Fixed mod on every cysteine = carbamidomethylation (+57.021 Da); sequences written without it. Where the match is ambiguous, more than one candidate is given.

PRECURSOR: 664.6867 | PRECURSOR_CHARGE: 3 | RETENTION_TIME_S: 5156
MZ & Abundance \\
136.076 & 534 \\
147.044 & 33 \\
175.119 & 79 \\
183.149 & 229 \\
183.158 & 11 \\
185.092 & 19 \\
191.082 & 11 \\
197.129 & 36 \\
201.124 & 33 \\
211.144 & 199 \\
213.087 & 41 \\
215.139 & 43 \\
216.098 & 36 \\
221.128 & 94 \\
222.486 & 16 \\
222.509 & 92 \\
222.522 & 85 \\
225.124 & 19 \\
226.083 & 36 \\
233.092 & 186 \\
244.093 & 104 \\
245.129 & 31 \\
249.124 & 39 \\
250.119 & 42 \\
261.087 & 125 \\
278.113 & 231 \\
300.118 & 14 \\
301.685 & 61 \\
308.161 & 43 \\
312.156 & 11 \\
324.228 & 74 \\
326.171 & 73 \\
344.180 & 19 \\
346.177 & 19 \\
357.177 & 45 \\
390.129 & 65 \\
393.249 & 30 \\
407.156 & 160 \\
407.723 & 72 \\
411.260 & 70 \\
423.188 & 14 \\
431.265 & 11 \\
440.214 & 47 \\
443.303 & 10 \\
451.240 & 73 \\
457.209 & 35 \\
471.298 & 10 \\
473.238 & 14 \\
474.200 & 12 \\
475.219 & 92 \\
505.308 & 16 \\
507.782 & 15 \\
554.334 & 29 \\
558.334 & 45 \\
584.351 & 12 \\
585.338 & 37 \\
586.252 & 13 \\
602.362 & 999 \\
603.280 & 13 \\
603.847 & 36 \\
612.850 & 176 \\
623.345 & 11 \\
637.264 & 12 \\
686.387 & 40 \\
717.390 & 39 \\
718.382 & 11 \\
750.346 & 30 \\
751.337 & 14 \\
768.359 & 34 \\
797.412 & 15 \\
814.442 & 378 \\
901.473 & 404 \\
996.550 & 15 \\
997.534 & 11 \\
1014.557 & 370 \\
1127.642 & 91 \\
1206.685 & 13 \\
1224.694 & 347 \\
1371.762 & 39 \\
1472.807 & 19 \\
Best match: YNEITFPILSPDPTTKR (confidence 99%)
Calculated monoisotopic mass: 1991.0364 Da
Error: +0.9 ppm
Explained intensity: 87%
Bonds covered: 13 of 16
Protein: Cytochrome f (petA, A0A1D8DAS4)
Taxon: Cajanus cajan
Precursor neutral mass: 1991.038 Da
Ion assignments:
y1 175.119
y4 505.308
y5 602.362
y5²⁺ 301.685
y6 717.390
y7 814.442
y7²⁺ 407.723
y8 901.473
y8²⁺ 451.240
y9 1014.557
y9²⁺ 507.782
y10 1127.642
y11 1224.694
y11²⁺ 612.850
y12 1371.762
y12²⁺ 686.387
y13 1472.807
b2 278.113
b3 407.156
b6 768.359
y5-H2O 584.351
y5-NH3 585.338
y7-NH3 797.412
y9-H2O 996.550
y9-NH3 997.534
y11-H2O 1206.685
y11-H2O²⁺ 603.847
b2-NH3 261.087
b3-NH3 390.129
b5-H2O 603.280
b6-H2O 750.346
a2 250.119
internal PI-CO 183.149
internal SP 185.092
internal IT-H2O 197.129
internal LS 201.124
internal PI 211.144
internal PD 213.087
internal IT 215.139
internal NE-CO 216.098
internal TF-CO 221.128
internal NE-H2O 226.083
internal NE 244.093
internal FP 245.129
internal TF 249.124
internal SPD 300.118
internal PIL 324.228
internal EIT-H2O 326.171
internal EIT 344.180
internal TFP 346.177
internal NEI 357.177
internal PILS 411.260
internal FPIL 471.298
imm(Y) 136.076

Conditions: Organism of origin: Cajanus cajan. Recorded for this sample: material: leaf. enzyme=trypsin. Measurements were performed with Q Exactive HF as the instrument.